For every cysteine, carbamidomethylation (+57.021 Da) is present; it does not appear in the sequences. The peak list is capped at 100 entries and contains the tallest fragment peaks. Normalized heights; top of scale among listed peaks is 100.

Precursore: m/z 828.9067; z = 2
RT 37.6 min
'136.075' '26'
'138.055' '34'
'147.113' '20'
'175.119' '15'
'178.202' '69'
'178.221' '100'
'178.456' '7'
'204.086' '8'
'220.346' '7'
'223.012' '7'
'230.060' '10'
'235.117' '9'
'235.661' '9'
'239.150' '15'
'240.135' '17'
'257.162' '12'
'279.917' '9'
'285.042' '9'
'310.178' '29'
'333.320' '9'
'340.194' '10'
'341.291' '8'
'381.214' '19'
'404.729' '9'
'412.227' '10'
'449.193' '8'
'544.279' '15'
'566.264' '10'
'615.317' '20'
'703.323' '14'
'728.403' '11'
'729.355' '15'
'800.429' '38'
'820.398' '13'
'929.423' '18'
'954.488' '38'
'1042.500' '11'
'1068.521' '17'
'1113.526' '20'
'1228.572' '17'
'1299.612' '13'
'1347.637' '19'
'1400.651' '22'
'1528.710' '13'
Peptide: KQTACNPEIAYAYK
P(correct): 0.99
Modified residues: only the fixed ones; Formula: C73H113N19O23S; Calculated mass: 1655.7977 Da; Matched intensity: 52%; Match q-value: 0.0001; Neutral mass: 1655.799 Da; Residues whose order the peaks leave open: P7-E8
Fragment annotation: Y immonium = 136.08, y1 = 147.11, b2-H2O = 239.15, b2-NH3 = 240.14, b2 = 257.16, y2 = 310.18, b3-H2O = 340.19, y3 = 381.21, b4-NH3 = 412.23, y4 = 544.28, y5 = 615.32, b6 = 703.32, y6 = 728.40, precursor-NH3^2 = 820.40, b8 = 929.42, y8 = 954.49, b9 = 1042.50, y9 = 1068.52, b10 = 1113.53, y10 = 1228.57, y11 = 1299.61, b12 = 1347.64, y12 = 1400.65, y13 = 1528.71

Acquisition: The origin of the sample is Macaca mulatta. Experimental condition: material: depleted plasma; health: cortical injury of primary motor cortex; time: 14 days after injury (before second infusion). Protease for the digest: trypsin. Run on Orbitrap Fusion Lumos, fragmented with HCD.